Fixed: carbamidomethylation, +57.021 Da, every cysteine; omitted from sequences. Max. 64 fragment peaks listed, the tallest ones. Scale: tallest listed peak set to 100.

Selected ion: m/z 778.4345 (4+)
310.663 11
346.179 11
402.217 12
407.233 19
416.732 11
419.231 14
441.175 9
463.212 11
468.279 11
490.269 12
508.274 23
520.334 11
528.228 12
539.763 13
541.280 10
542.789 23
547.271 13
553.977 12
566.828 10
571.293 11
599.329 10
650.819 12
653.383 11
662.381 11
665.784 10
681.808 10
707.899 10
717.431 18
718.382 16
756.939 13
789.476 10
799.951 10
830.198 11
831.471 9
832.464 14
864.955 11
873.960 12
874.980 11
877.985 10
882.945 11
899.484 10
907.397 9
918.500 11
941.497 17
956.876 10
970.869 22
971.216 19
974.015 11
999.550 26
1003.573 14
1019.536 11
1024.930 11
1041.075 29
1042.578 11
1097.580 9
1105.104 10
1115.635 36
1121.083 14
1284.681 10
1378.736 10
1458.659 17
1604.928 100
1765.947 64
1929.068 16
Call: LSPDVGHLVLTTLCPALHALVADGLKPFR
Assignment confidence: strong, 90%
Calculated mass: 3109.7110 Da; Cleavages seen: 7 of 28; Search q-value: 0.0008; Residues whose order the peaks leave open: L1-S2, P3-V9, L10-T11, T12-C14, P15-L17, H18-A22, G24-R29
Fragment annotation:
717.431  y6
832.464  y7
416.732  y7++
662.381  y12++
1604.928  y15
970.869  y27+++
918.500  b9
566.828  b11++
402.217  y3-NH3
653.383  y12-H2O++
873.960  y16-H2O++

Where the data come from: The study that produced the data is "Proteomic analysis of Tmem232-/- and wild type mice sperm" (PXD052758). Derived from Mus musculus. Conditions of this sample: material: sperm from caudal epididymis; time: 8 weeks old; multiplexed genotypes: Tmem232 knockout and wild type. The peptides come from proteins digested with trypsin. MS/MS acquired on timsTOF Pro. The software merged each recognised isotope cluster into one peak at charge 1.